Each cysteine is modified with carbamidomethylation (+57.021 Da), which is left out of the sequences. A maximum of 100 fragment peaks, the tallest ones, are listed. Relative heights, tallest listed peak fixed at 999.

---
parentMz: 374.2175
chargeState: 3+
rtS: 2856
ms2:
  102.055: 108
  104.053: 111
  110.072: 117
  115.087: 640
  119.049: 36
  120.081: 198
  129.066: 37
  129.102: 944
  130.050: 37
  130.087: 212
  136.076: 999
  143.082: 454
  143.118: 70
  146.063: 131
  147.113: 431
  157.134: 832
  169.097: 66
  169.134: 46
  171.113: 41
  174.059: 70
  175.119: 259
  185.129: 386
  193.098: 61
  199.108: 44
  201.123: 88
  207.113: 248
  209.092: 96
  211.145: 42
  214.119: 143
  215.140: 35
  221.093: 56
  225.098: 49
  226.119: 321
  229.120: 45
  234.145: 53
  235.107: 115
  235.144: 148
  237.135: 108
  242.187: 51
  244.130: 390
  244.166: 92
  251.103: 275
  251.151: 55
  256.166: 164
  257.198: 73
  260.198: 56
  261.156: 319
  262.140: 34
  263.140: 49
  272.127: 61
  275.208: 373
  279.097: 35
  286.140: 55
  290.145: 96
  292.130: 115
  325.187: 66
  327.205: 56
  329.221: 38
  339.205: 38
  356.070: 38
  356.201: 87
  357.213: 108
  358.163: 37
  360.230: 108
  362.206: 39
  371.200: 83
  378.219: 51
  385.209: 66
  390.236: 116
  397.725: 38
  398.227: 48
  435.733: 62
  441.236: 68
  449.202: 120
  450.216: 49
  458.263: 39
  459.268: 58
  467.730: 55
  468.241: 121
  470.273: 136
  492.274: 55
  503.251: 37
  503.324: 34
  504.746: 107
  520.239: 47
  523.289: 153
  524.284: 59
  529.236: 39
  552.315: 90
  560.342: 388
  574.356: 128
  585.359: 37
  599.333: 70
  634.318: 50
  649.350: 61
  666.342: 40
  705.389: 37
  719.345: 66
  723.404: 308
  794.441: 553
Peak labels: [(115.09, "a2"), (129.10, "y1-H2O"), (130.09, "y1-NH3"), (136.08, "imm. Y"), (143.08, "b2"), (147.11, "y1"), (214.12, "b3"), (256.17, "int. AAI"), (257.20, "y2-H2O"), (275.21, "y2"), (286.14, "int. GLD"), (292.13, "int. AYG"), (327.21, "b4"), (357.21, "int. LDK"), (362.21, "y6 2+"), (390.24, "y3"), (397.73, "y7 2+"), (449.20, "int. YGLD"), (503.32, "y4"), (560.34, "y5"), (705.39, "y6-H2O"), (723.40, "y6"), (794.44, "y7")]
Likeliest peptide: AAAIAYGLDKK, very high
Mods: none
Monoisotopic mass: 1119.6288 Da
Precursor mass error: +1.7 ppm
Cleavages seen: 9 of 10
Termini: one end was not made by the enzyme
Residues whose order the peaks leave open: none

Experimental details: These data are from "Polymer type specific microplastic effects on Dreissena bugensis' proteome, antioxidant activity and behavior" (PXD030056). Species sampled: Dreissena rostriformis bugensis. Sample conditions: material: digestive gland. Protease: trypsin. Mass spectrometer used: Q Exactive HF-X.